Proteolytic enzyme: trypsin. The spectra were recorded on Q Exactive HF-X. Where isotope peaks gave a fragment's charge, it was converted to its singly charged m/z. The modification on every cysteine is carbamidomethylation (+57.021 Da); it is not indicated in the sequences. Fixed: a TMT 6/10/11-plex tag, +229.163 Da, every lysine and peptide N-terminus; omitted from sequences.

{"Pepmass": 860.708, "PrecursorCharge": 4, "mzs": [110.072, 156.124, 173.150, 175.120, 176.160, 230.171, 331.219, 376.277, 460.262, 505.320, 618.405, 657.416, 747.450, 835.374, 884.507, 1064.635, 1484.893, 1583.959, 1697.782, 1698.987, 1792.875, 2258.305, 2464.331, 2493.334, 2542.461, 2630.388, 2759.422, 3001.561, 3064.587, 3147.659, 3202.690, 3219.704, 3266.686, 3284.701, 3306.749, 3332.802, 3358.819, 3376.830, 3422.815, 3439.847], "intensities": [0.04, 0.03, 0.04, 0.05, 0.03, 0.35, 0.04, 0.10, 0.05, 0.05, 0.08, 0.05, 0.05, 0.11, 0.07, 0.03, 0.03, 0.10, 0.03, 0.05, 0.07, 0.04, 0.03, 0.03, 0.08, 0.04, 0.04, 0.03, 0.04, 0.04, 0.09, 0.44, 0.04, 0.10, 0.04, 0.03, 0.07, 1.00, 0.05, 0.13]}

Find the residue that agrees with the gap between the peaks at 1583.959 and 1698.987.
Taking the difference yields 115.028, in agreement with aspartate (D), residue mass 115.027.

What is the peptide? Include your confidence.
TEMEDLM[Oxidation]SSKDDVGKSVHELEK - very strong, 98%

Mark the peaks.
230.171 cleaved tag
835.374 b5
376.277 y1
1583.959 y10
618.405 y3
1792.875 b12-CH4SO
884.507 y5
747.450 y4
460.262 b2
1698.987 y11
505.320 y2
110.072 imm(H)
2258.305 y14
331.219 b1
1484.893 y9

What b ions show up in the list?
b1, b2 and b5.

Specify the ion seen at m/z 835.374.
The ion at m/z 835.374 is b5, corresponding to the first 5 residues (TEMED), charge 1+.

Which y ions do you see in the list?
y1, y2, y3, y4, y5, y9, y10, y11 and y14.